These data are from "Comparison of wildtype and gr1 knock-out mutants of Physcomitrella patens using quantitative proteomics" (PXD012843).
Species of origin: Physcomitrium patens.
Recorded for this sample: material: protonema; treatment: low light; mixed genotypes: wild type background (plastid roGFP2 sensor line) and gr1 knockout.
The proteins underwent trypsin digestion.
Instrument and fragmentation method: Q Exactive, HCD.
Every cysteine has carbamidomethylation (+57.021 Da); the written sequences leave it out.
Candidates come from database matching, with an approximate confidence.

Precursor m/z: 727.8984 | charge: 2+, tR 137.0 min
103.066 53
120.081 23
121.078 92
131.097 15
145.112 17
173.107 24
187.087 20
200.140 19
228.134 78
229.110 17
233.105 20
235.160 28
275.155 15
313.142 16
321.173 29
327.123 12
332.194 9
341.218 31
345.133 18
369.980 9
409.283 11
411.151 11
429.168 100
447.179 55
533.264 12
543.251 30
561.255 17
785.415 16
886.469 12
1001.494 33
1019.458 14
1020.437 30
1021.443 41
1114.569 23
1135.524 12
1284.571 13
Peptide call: INLLDTPDQIANK
How sure: confident
PTMs: none | Elemental formula: C63H107N17O22 | Calculated mass: 1453.7777 Da | Intensity explained: 23% | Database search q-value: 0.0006 | Source protein: tryptophan--tRNA ligase (LOC112290144, A0A7I4F2J7) | Measured neutral mass: 1453.782 Da | Residues the ladder does not order: I1-N2, P7-I10, A11-K13
Assigned peaks: a2 = 200.140 | b2 = 228.134 | y3 = 332.194 | b3 = 341.218 | y7 = 785.415 | y8 = 886.469 | y9 = 1001.494 | y10 = 1114.569